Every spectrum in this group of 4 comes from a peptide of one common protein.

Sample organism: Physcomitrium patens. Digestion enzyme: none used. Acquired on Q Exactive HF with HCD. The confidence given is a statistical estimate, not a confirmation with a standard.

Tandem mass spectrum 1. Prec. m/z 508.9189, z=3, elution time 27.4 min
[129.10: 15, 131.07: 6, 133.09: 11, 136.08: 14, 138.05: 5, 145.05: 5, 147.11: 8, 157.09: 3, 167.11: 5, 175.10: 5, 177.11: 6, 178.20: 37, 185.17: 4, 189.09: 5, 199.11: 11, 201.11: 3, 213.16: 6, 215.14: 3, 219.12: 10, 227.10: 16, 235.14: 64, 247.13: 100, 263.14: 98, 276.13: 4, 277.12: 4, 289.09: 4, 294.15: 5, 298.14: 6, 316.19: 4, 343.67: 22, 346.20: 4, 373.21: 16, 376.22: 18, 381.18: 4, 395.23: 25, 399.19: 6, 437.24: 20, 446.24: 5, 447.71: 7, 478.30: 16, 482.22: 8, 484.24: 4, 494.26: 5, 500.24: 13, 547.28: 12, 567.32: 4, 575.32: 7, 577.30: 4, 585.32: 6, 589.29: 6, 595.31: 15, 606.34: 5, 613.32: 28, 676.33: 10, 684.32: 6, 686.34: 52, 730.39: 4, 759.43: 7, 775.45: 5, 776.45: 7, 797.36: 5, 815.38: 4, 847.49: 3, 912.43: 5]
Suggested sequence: TPAETLPEPSEPEK 0.99
Peak identities:
[129.10: 15 y1-18, 131.07: 6 ?, 133.09: 11 ?, 136.08: 14 ?, 138.05: 5 ?, 145.05: 5 ?, 147.11: 8 y1, 157.09: 3 ?, 167.11: 5 ?, 175.10: 5 ?, 177.11: 6 ?, 178.20: 37 ?, 185.17: 4 ?, 189.09: 5 ?, 199.11: 11 b2, 201.11: 3 ?, 213.16: 6 ?, 215.14: 3 ?, 219.12: 10 ?, 227.10: 16 ?, 235.14: 64 ?, 247.13: 100 ?, 263.14: 98 ?, 276.13: 4 ?, 277.12: 4 ?, 289.09: 4 ?, 294.15: 5 ?, 298.14: 6 int PAE, 316.19: 4 ?, 343.67: 22 y6^2+, 346.20: 4 ?, 373.21: 16 y3, 376.22: 18 ?, 381.18: 4 b4-18, 395.23: 25 ?, 399.19: 6 b4, 437.24: 20 int LPEP, 446.24: 5 ?, 447.71: 7 y8-18^2+, 478.30: 16 ?, 482.22: 8 b5-18, 484.24: 4 y4-18, 494.26: 5 ?, 500.24: 13 b5, 547.28: 12 ?, 567.32: 4 ?, 575.32: 7 ?, 577.30: 4 ?, 585.32: 6 a6, 589.29: 6 y5, 595.31: 15 b6-18, 606.34: 5 ?, 613.32: 28 b6, 676.33: 10 ?, 684.32: 6 ?, 686.34: 52 y6, 730.39: 4 ?, 759.43: 7 ?, 775.45: 5 ?, 776.45: 7 ?, 797.36: 5 y7-18, 815.38: 4 y7, 847.49: 3 ?, 912.43: 5 y8]

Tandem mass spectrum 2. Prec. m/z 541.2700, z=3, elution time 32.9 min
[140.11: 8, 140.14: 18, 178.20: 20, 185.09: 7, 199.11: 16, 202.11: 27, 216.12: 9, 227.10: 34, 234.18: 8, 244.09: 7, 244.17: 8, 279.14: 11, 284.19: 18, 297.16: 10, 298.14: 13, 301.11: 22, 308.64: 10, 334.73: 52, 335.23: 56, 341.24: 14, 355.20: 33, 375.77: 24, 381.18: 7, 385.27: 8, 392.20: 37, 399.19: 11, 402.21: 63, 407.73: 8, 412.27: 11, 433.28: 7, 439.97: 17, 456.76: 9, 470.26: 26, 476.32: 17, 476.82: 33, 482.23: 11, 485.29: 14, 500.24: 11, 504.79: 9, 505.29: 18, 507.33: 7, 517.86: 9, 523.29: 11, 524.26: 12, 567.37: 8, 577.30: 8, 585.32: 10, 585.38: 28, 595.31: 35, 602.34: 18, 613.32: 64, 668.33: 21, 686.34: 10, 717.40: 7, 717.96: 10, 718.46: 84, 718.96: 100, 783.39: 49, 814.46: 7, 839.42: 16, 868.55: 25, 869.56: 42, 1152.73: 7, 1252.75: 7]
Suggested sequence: TPAETLPEPSEPEKP 0.99
Peak identities:
[140.11: 8 ?, 140.14: 18 ?, 178.20: 20 ?, 185.09: 7 ?, 199.11: 16 b2, 202.11: 27 ?, 216.12: 9 ?, 227.10: 34 ?, 234.18: 8 ?, 244.09: 7 ?, 244.17: 8 y2, 279.14: 11 ?, 284.19: 18 ?, 297.16: 10 ?, 298.14: 13 int PAE, 301.11: 22 ?, 308.64: 10 ?, 334.73: 52 ?, 335.23: 56 ?, 341.24: 14 ?, 355.20: 33 y3-18, 375.77: 24 ?, 381.18: 7 b4-18, 385.27: 8 ?, 392.20: 37 y7^2+, 399.19: 11 b4, 402.21: 63 ?, 407.73: 8 ?, 412.27: 11 ?, 433.28: 7 ?, 439.97: 17 ?, 456.76: 9 ?, 470.26: 26 y4, 476.32: 17 ?, 476.82: 33 ?, 482.23: 11 b5-18, 485.29: 14 ?, 500.24: 11 b5, 504.79: 9 ?, 505.29: 18 ?, 507.33: 7 ?, 517.86: 9 ?, 523.29: 11 ?, 524.26: 12 ?, 567.37: 8 ?, 577.30: 8 ?, 585.32: 10 a6, 585.38: 28 ?, 595.31: 35 b6-18, 602.34: 18 ?, 613.32: 64 b6, 668.33: 21 y6-18, 686.34: 10 y6, 717.40: 7 ?, 717.96: 10 ?, 718.46: 84 ?, 718.96: 100 ?, 783.39: 49 y7, 814.46: 7 ?, 839.42: 16 b8, 868.55: 25 ?, 869.56: 42 ?, 1152.73: 7 ?, 1252.75: 7 ?]

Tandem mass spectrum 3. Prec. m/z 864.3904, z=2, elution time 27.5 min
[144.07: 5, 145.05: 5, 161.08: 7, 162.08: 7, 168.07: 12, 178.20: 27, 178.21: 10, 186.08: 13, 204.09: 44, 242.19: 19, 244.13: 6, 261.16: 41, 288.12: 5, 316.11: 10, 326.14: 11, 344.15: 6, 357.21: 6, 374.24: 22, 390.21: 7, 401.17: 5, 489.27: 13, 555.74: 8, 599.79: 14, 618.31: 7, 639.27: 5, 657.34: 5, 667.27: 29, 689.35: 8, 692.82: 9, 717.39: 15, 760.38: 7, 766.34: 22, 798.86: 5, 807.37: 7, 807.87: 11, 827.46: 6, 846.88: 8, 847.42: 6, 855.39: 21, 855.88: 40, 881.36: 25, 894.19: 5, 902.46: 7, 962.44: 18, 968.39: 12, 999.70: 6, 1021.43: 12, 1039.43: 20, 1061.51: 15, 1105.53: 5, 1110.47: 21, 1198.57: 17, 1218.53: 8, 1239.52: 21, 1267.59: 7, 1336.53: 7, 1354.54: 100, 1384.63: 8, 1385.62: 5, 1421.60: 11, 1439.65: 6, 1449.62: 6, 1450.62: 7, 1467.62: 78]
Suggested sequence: [Acetyl]-ATEGEHVDSAAEDLKN 0.99
Peak identities:
[144.07: 5 ?, 145.05: 5 ?, 161.08: 7 ?, 162.08: 7 ?, 168.07: 12 ?, 178.20: 27 ?, 178.21: 10 ?, 186.08: 13 ?, 204.09: 44 ?, 242.19: 19 int LK, 244.13: 6 y2-17, 261.16: 41 y2, 288.12: 5 int TEG, 316.11: 10 int EGE, 326.14: 11 b3-18, 344.15: 6 b3, 357.21: 6 y3-17, 374.24: 22 y3, 390.21: 7 ?, 401.17: 5 b4, 489.27: 13 y4, 555.74: 8 b11^2+, 599.79: 14 y11^2+, 618.31: 7 y5, 639.27: 5 a6, 657.34: 5 ?, 667.27: 29 b6, 689.35: 8 y6, 692.82: 9 y13^2+, 717.39: 15 ?, 760.38: 7 y7, 766.34: 22 b7, 798.86: 5 y15-18^2+, 807.37: 7 ?, 807.87: 11 y15^2+, 827.46: 6 ?, 846.88: 8 ?, 847.42: 6 y8, 855.39: 21 p-18^2+, 855.88: 40 p-17^2+, 881.36: 25 b8, 894.19: 5 ?, 902.46: 7 ?, 962.44: 18 y9, 968.39: 12 b9, 999.70: 6 ?, 1021.43: 12 b10-18, 1039.43: 20 b10, 1061.51: 15 y10, 1105.53: 5 ?, 1110.47: 21 b11, 1198.57: 17 y11, 1218.53: 8 ?, 1239.52: 21 b12, 1267.59: 7 ?, 1336.53: 7 b13-18, 1354.54: 100 b13, 1384.63: 8 y13, 1385.62: 5 ?, 1421.60: 11 ?, 1439.65: 6 ?, 1449.62: 6 b14-18, 1450.62: 7 b14-18 13C, 1467.62: 78 b14]

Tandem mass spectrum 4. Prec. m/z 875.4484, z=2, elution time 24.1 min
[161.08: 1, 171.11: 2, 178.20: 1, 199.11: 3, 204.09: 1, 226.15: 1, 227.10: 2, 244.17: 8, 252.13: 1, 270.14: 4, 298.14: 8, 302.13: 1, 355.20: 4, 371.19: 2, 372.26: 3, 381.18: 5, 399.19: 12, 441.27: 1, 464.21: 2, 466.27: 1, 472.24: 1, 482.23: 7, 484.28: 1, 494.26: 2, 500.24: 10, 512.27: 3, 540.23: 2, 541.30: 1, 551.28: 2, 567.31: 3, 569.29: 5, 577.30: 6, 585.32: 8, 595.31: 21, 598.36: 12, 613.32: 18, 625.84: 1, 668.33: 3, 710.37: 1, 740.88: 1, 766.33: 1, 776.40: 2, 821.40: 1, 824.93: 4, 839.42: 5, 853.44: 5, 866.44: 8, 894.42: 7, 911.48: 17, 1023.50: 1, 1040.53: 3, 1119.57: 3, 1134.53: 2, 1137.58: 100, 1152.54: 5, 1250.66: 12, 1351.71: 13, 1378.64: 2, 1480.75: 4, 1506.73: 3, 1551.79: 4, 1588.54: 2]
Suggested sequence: TPAETLPEPSEPEKPK 0.99
Peak identities:
[161.08: 1 ?, 171.11: 2 a2, 178.20: 1 ?, 199.11: 3 b2, 204.09: 1 ?, 226.15: 1 y2-18, 227.10: 2 int PE, 244.17: 8 y2, 252.13: 1 b3-18, 270.14: 4 b3, 298.14: 8 int PAE, 302.13: 1 int AET, 355.20: 4 int PEK, 371.19: 2 a4, 372.26: 3 y3, 381.18: 5 b4-18, 399.19: 12 b4, 441.27: 1 ?, 464.21: 2 ?, 466.27: 1 ?, 472.24: 1 a5, 482.23: 7 b5-18, 484.28: 1 y4-17, 494.26: 2 ?, 500.24: 10 b5, 512.27: 3 int PAETL, 540.23: 2 int PEPSE, 541.30: 1 ?, 551.28: 2 ?, 567.31: 3 ?, 569.29: 5 y10^2+, 577.30: 6 ?, 585.32: 8 a6, 595.31: 21 b6-18, 598.36: 12 y5, 613.32: 18 b6, 625.84: 1 y11^2+, 668.33: 3 int PSEPEK, 710.37: 1 b7, 740.88: 1 y13^2+, 766.33: 1 ?, 776.40: 2 y14^2+, 821.40: 1 b8-18, 824.93: 4 y15^2+, 839.42: 5 b8, 853.44: 5 ?, 866.44: 8 p-18^2+, 894.42: 7 ?, 911.48: 17 y8, 1023.50: 1 b10, 1040.53: 3 y9, 1119.57: 3 y10-18, 1134.53: 2 b11-18, 1137.58: 100 y10, 1152.54: 5 b11, 1250.66: 12 y11, 1351.71: 13 y12, 1378.64: 2 b13, 1480.75: 4 y13, 1506.73: 3 b14, 1551.79: 4 y14, 1588.54: 2 ?]

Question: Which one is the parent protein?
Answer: Uncharacterized protein (LOC112281545, A9TQB2).

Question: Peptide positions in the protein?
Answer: ATEGEHVDSAAEDLKN (2-17), TPAETLPEPSEPEK (178-191), TPAETLPEPSEPEKP (178-192), TPAETLPEPSEPEKPK (178-193).

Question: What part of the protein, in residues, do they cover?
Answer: Residues covered: 32; residues in the protein: 196; coverage: 16%.